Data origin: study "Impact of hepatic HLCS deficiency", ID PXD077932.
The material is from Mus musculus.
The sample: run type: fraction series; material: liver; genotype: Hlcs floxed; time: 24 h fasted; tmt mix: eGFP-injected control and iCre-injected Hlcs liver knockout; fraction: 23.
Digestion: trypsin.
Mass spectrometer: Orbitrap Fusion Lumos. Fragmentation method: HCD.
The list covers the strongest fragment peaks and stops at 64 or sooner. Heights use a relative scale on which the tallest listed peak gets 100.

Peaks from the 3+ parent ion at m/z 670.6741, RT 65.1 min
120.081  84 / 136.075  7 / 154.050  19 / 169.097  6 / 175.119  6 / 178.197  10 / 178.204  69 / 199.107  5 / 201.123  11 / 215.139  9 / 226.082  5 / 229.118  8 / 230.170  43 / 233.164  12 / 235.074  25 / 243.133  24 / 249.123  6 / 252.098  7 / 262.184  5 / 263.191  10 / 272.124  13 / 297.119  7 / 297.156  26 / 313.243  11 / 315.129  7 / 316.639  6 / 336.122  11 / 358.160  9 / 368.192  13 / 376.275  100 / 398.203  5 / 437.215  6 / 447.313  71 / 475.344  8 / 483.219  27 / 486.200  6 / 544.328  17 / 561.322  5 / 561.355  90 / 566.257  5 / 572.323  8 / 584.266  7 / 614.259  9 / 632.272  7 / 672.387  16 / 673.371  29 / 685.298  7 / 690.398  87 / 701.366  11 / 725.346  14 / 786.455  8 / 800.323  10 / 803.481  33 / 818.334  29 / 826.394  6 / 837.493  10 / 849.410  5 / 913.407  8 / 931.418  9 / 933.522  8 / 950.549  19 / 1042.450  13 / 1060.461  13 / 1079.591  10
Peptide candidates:
1. SM[Oxidation]TPAQADLEFLENAK[TMT6plex] | 99%
Modified residues: oxidation on M2 and a TMT 6/10/11-plex tag on K16 | Elemental formula: C84[13C]4H141N20[15N]O30S | Theoretical neutral mass: 2008.9978 Da | Mass error: +1.3 ppm | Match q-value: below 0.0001 | Species: Mus musculus | Measured neutral mass: 2009.000 Da | Order not fixed by the main ion series: S1-M2, P4-Q6, A7-D8
Peak identities: {"376.275": "y1", "561.355": "y3", "690.398": "y4", "120.081": "imm F", "447.313": "y2", "230.170": "whole tag", "803.481": "y5", "818.334": "b8", "673.371": "y4-NH3", "483.219": "PAQAD internal", "297.156": "PAQ internal", "235.074": "b2", "243.133": "LE internal", "950.549": "y6", "544.328": "y3-NH3", "672.387": "y4-H2O", "1060.461": "b10", "1042.450": "b10-H2O", "368.192": "PAQA internal", "272.124": "b3-CH4SO", "336.122": "b3", "201.123": "DL-CO internal", "800.323": "b8-H2O", "1079.591": "y7", "931.418": "b9", "358.160": "DLE internal", "215.139": "LE-CO internal", "614.259": "b6-H2O", "786.455": "y5-NH3", "913.407": "b9-H2O", "933.522": "y6-NH3", "229.118": "DL internal", "315.129": "QAD internal", "685.298": "b7-H2O", "632.272": "b6", "486.200": "b5-H2O", "169.097": "PA internal", "199.107": "TP internal", "398.203": "TPAQ internal"}